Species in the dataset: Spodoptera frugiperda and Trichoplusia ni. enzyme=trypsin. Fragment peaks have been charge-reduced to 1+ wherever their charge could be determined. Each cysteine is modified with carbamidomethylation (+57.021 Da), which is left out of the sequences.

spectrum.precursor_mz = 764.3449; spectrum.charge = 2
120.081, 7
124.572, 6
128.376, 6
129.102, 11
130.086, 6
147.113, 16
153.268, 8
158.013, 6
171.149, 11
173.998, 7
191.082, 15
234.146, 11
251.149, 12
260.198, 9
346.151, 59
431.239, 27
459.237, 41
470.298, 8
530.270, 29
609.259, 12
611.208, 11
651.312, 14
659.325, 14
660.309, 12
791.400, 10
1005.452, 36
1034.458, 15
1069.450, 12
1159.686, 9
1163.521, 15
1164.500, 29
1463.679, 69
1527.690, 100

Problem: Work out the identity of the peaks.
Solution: parent+ = 1527.69, b3+ = 346.15, b4+ = 459.24, b5+ = 530.27, a4+ = 431.24, y1+ = 147.11, b9+ = 1034.46, b10+ = 1163.52, b2-H2O+ = 191.08, b6+ = 659.33, y9+ = 1069.45, y5+ = 609.26, y11++ = 660.31, y2+ = 234.15, y1-H2O+ = 129.10, y1-NH3+ = 130.09

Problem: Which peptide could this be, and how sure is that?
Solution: (pyro)-QPHLAEM(ox)LDEMSK, confident

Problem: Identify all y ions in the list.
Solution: y1, y2, y5, y9 and y11.

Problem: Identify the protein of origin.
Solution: Signal transducer and activator of transcription (LOC126910632, A0A9R0E0D9, Spodoptera frugiperda), residues 300 to 312 (other genes whose proteins hold it: 4).

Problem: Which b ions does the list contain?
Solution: b3, b4, b5, b6, b9 and b10.

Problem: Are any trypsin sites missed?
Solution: None present.